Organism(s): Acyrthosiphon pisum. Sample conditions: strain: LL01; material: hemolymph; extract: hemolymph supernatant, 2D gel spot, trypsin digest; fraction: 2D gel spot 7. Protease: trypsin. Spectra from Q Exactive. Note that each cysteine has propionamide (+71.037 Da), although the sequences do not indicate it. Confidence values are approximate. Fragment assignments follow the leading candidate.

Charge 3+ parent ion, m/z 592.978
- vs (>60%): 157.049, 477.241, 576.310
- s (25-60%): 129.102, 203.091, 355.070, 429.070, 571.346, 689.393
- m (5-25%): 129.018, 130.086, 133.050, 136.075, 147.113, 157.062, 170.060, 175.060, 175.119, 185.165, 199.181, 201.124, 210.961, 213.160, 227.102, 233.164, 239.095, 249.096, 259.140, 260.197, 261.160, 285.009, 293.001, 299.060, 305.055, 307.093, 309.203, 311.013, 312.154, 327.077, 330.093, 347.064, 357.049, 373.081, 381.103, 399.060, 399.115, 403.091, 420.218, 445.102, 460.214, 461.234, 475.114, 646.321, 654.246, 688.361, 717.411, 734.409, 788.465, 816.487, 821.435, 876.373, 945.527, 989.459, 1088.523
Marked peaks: 175.12 (y1+), 259.14 (y2-NH3+), 420.22 (y4+), 460.21 (y5-NH3+), 477.24 (y5+), 576.31 (y6+), 646.32 (b6+), 689.39 (y7+), 788.47 (y8+), 876.37 (b8+), 989.46 (b9+), 1088.52 (b10+)
Hits:
1) MDKSAIN[Deamidated]DIVLVGGSTR, highly likely, 95%
Explained intensity: 28%; Backbone bonds with an ion: 8 of 16; Source protein: Heat shock 70 kDa protein cognate 4 (A0A8R2A6W2); Taxon: Acyrthosiphon pisum; Neutral mass: 1775.912 Da; Residues the ladder does not order: M1-I6, N7-D8, G14-T16